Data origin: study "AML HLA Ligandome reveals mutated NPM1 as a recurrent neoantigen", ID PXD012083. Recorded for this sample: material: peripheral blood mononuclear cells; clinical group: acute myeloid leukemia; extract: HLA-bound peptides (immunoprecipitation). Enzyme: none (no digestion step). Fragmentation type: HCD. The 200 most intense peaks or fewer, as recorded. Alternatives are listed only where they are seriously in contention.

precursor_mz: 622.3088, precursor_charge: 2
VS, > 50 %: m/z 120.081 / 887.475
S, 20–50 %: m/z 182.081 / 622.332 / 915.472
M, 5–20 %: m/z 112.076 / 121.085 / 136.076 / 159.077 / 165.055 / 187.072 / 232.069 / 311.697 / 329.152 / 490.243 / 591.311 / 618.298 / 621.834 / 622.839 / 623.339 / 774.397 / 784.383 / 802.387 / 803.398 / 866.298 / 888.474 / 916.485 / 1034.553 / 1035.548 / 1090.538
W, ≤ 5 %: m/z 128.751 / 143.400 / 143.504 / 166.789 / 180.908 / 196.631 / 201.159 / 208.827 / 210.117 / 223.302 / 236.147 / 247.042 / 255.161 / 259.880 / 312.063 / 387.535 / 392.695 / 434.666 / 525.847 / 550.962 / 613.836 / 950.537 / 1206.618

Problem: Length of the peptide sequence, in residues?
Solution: 10 residues long.

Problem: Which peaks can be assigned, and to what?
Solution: 120.081 is immonium F, 121.085 is immonium F 13C, 136.076 is immonium Y, 159.077 is a2, 182.081 is y1, 187.072 is b2, 329.152 is y2, 392.695 is b7-H2O++, 490.243 is b4, 618.298 is b5, 774.397 is a7, 784.383 is b7-H2O, 802.387 is b7, 887.475 is a8, 888.474 is a8 13C, 915.472 is b8

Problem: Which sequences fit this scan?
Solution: DAFRQPSLFY
Posterior probability: 0.99